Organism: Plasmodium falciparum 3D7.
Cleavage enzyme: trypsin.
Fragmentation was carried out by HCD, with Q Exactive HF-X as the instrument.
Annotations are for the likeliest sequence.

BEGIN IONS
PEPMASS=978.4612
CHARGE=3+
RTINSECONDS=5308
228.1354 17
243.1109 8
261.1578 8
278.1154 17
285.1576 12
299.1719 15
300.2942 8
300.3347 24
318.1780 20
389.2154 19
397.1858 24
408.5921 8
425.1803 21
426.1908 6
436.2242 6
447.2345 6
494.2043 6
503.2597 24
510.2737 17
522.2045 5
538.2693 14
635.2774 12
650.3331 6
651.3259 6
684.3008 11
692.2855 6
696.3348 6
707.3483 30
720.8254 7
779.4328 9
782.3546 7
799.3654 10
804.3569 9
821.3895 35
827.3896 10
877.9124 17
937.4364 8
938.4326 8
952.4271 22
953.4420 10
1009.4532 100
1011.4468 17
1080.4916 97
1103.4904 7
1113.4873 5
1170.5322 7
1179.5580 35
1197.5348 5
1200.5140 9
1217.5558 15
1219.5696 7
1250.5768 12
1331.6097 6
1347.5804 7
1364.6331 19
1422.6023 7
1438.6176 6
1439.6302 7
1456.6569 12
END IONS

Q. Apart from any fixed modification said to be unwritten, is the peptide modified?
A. None to report.

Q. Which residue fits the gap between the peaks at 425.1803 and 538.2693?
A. The residue mass of leucine or isoleucine (L/I) is 113.0841, which matches the gap of 113.0890.

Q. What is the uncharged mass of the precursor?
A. The expression (m/z − 1.00728) × 3 evaluates to 2932.362 Da.

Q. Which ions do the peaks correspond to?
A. 228.1354 = int IN; 243.1109 = int NQ; 261.1578 = y2+; 278.1154 = b3+; 285.1576 = int NAV; 299.1719 = int AIN; 318.1780 = y3+; 389.2154 = y4+; 397.1858 = a4+; 425.1803 = b4+; 503.2597 = y5+; 510.2737 = a5+; 538.2693 = b5+; 635.2774 = b6-NH3+; 650.3331 = y6+; 707.3483 = y7+; 782.3546 = b7-NH3+; 799.3654 = b7+; 804.3569 = y8-NH3+; 821.3895 = y8+; 937.4364 = y19-H2O++; 952.4271 = y9+; 1009.4532 = y10+; 1080.4916 = y11+; 1170.5322 = b10+; 1179.5580 = y12+; 1250.5768 = y13+; 1364.6331 = y14+; 1438.6176 = b13-H2O+; 1439.6302 = b13-NH3+; 1456.6569 = b13+

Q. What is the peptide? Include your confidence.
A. GYGFINFENQQSAINAVAGMNGFNAGNK
Est. probability: 99%

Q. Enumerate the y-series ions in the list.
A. y2, y3, y4, y5, y6, y7, y8, y9, y10, y11, y12, y13 and y14.